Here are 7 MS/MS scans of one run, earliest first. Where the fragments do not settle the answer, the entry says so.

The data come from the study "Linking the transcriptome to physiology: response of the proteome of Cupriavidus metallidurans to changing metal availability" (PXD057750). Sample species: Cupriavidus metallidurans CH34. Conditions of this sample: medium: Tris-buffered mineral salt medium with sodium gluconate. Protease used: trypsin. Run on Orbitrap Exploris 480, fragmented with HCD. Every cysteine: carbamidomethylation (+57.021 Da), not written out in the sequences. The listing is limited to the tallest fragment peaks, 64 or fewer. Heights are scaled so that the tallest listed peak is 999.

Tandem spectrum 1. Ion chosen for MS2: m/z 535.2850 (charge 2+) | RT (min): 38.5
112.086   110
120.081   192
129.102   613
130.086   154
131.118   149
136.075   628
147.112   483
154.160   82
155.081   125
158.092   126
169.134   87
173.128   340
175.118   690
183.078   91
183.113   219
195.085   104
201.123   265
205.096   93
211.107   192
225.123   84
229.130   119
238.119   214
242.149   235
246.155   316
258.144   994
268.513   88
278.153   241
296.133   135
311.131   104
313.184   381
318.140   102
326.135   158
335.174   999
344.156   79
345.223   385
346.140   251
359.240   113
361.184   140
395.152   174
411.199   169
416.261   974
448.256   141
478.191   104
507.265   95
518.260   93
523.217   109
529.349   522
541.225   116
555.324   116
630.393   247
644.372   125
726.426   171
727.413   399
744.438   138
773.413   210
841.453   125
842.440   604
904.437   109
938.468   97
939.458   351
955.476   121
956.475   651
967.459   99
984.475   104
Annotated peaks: 175.118 -> y1 | 246.155 -> y2 | 345.223 -> y3 | 416.261 -> y4 | 529.349 -> y5 | 630.393 -> y6 | 744.438 -> y7 | 956.475 -> y9 | 211.107 -> b2 | 326.135 -> b3 | 541.225 -> b5 | 158.092 -> y1-NH3 | 229.130 -> y2-NH3 | 726.426 -> y7-H2O | 727.413 -> y7-NH3 | 841.453 -> y8-H2O | 842.440 -> y8-NH3 | 938.468 -> y9-H2O | 939.458 -> y9-NH3 | 523.217 -> b5-H2O | 183.113 -> a2 | 242.149 -> int. AVA | 112.086 -> imm. R-NH3
What it could be:
1) IN(-nh3)DNTLAVAR (0.55)
2) INDN(-nh3)TLAVAR (0.15)
The peaks do not settle the modification site.

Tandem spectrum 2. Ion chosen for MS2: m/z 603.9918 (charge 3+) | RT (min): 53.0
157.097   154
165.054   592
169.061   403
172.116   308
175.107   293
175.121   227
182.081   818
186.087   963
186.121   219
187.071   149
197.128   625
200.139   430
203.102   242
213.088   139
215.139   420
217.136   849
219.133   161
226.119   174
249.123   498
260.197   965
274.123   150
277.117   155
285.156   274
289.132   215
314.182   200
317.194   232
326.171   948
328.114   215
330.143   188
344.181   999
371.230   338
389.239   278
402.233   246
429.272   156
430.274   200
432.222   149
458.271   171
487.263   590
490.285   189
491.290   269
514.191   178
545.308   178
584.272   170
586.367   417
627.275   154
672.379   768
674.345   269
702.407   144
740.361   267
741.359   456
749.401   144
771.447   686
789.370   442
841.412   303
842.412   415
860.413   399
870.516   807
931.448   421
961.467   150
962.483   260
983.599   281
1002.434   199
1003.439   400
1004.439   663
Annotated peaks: 175.121 -> y1 | 487.263 -> y4 | 672.379 -> y6 | 771.447 -> y7 | 870.516 -> y8 | 983.599 -> y9 | 200.139 -> b2 | 314.182 -> b3
What it could be:
1) AKNPN(deam)DWIVVGKPQSR (0.85)
2) AKN(deam)PNDWIVVGKPQSR (0.10)
The peaks do not settle the modification site.
Chemical formula: C80H128N24O24
Intensity explained: 17%

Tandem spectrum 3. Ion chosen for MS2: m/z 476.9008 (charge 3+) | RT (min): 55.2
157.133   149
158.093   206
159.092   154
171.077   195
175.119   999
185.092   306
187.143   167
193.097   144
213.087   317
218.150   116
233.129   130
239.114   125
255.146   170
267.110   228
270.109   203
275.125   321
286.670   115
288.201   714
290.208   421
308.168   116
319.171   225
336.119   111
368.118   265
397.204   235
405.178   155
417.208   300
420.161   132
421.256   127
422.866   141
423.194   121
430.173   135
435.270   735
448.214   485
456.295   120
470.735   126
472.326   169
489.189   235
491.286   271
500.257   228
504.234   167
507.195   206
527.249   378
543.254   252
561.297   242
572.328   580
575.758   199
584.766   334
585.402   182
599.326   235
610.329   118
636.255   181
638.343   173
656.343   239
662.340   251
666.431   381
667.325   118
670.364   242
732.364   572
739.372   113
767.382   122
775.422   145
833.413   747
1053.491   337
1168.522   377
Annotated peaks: 175.119 -> y1 | 319.171 -> y3 | 448.214 -> y4 | 561.297 -> y5 | 662.340 -> y6 | 775.422 -> y7 | 420.161 -> b4 | 507.195 -> b5 | 158.093 -> y1-NH3 | 636.255 -> b6-H2O
What it could be:
1) D(-h2o)HGQSFLTLESGR (0.70)
2) DHGQS(-h2o)FLTLESGR (0.10)
The peaks do not settle the modification site.

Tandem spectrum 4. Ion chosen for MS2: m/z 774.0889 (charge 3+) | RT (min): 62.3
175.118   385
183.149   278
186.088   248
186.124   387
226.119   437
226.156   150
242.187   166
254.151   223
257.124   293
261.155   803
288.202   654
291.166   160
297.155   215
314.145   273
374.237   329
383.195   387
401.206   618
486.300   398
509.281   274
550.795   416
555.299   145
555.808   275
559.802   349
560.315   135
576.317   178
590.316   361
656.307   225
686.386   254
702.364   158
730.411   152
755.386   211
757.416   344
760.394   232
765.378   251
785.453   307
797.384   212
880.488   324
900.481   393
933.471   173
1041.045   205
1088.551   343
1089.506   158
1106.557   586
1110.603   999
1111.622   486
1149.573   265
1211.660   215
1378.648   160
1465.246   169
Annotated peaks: 486.300 -> y4 | 686.386 -> y6 | 785.453 -> y7 | 900.481 -> y8 | 1110.603 -> y10 | 555.808 -> y10^2 | 1211.660 -> y11 | 242.187 -> b2 | 555.299 -> b12^2 | 254.151 -> int. PGV
What it could be:
1) LKPGVGTN(deam)GVNATPLDVAENPKK (0.80)
2) LKPGVGTNGVN(deam)ATPLDVAENPKK (0.10)

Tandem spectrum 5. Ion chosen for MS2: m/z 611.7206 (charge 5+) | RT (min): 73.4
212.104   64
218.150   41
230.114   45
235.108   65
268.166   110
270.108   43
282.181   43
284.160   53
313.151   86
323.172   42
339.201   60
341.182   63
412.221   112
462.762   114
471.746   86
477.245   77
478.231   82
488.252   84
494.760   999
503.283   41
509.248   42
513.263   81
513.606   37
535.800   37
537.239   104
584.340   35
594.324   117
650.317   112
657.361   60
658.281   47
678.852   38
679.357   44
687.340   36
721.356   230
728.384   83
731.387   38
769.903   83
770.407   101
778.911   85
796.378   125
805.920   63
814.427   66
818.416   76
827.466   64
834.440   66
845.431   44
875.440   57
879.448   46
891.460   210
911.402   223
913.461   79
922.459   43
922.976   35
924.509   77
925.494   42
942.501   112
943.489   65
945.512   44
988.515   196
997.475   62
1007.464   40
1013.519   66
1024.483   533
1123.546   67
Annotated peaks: 503.283 -> y4 | 731.387 -> y6 | 845.431 -> y7 | 942.501 -> y8 | 471.746 -> y8^2 | 1013.519 -> y9 | 282.181 -> b5^2 | 678.852 -> b12^2 | 728.384 -> b13^2 | 778.911 -> b14^2 | 814.427 -> b15^2 | 922.459 -> b17^2 | 818.416 -> b23^3 | 584.340 -> y5-H2O | 769.903 -> b14-H2O^2 | 770.407 -> b14-NH3^2 | 805.920 -> b15-NH3^2 | 913.461 -> b17-H2O^2 | 679.357 -> b12^2 13C
What it could be:
1) KLAHIVPN(deam)HETDVTAESVVAPNEVEQVK (0.70)

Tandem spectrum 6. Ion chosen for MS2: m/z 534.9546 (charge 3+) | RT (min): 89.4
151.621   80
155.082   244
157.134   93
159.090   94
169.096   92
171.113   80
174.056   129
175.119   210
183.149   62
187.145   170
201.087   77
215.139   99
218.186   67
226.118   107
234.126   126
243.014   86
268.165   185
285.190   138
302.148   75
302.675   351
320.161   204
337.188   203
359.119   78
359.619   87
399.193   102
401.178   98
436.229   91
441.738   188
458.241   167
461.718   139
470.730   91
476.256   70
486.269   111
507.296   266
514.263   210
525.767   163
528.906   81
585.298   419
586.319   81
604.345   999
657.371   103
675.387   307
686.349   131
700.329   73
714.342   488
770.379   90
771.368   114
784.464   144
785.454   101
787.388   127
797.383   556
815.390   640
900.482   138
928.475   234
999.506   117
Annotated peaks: 337.188 -> y2 | 169.096 -> y2^2 | 507.296 -> y4 | 604.345 -> y5 | 302.675 -> y5^2 | 675.387 -> y6 | 401.178 -> b3 | 514.263 -> b4 | 585.298 -> b5 | 714.342 -> b6 | 815.390 -> b7 | 928.475 -> b8 | 999.506 -> b9 | 320.161 -> y2-NH3 | 797.383 -> b7-H2O | 399.193 -> b7-H2O^2 | 486.269 -> a4 | 686.349 -> a6 | 900.482 -> a8 | 155.082 -> int. PG | 171.113 -> int. GL | 187.145 -> int. TL-CO | 201.087 -> int. AE | 215.139 -> int. TL | 226.118 -> int. APG | 268.165 -> int. PGL | 458.241 -> int. PGLW(kyn) | 159.090 -> imm. W
What it could be:
1) DREIAETLAPGLW(kyn)K (0.90)
Chemical formula: C71H115N19O23
Intensity explained: 70%

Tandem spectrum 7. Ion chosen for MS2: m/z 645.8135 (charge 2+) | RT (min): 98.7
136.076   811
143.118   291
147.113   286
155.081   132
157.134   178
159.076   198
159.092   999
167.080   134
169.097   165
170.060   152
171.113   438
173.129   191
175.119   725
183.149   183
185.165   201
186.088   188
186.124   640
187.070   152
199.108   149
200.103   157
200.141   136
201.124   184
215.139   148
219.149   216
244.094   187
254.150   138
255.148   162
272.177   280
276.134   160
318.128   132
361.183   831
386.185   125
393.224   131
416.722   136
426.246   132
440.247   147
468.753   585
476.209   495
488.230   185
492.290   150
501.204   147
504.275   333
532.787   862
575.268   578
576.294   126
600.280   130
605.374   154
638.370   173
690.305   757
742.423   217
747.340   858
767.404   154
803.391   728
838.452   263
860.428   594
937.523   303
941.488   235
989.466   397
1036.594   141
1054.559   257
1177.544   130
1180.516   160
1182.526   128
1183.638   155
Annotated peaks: 175.119 -> y1 | 361.183 -> y3 | 476.209 -> y4 | 690.305 -> y6 | 803.391 -> y7 | 989.466 -> y8 | 1177.544 -> y10 | 171.113 -> b2 | 488.230 -> b4 | 143.118 -> a2 | 159.092 -> imm. W
What it could be:
1) LGMWLDVN(deam)GER (0.99)
Chemical formula: C56H87N15O18S
Intensity explained: 31%